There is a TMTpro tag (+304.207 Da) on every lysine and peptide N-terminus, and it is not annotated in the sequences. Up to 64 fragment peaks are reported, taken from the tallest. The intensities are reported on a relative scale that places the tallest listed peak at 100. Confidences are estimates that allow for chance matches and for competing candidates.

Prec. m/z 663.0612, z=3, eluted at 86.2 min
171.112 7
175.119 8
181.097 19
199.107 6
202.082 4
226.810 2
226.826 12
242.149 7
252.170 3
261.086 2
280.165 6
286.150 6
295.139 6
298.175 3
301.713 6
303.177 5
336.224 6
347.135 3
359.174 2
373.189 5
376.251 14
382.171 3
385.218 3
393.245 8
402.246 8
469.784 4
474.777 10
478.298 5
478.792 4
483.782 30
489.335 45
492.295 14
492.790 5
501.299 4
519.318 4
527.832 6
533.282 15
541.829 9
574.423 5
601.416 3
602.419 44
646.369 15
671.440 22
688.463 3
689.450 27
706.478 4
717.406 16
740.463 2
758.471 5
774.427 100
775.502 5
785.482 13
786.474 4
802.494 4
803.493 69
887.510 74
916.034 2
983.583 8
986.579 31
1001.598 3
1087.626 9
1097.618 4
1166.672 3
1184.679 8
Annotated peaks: 175.119 y1+ +R, 303.177 y2+ +Q, 402.246 y3+ +V, 533.282 y4+ +M, 646.369 y5+ +I, 717.406 y6+ +A, 774.427 y7+ +G, 887.510 y8+ +I, 986.579 y9+ +V, 1087.626 y10+ +T, 1184.679 y11+ +P, 376.251 b1+ +A, 489.335 b2+ +L, 602.419 b3+ +I, 689.450 b4+ +S, 803.493 b5+ +N, 1001.598 b7+ +PT, 286.150 y2-NH3+, 385.218 y3-NH3+, 1166.672 y11-H2O+, 671.440 b4-H2O+, 785.482 b5-H2O+, 786.474 b5-NH3+, 983.583 b7-H2O+, 574.423 a3+, 775.502 a5+, 171.112 int(IG), 181.097 int(PT-H2O), 199.107 int(PT), 202.082 int(SN), 242.149 int(IGA), 280.165 int(PTV-H2O), 298.175 int(PTV), 359.174 int(MVQ), 373.189 int(GAIM)
Putative peptide: ALISNPTVIGAIMVQR
ID confidence: 99%
Other candidates: -
Modifications: only the fixed ones
Mass error: -0.1 ppm
Share of listed intensity explained: 78%
Backbone bonds with an ion: 15 of 15
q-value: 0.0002
Neutral mass: 1986.162 Da
Stretches of unproven order: none

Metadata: Digestion protease: trypsin. For these measurements the instrument was Orbitrap Fusion Lumos.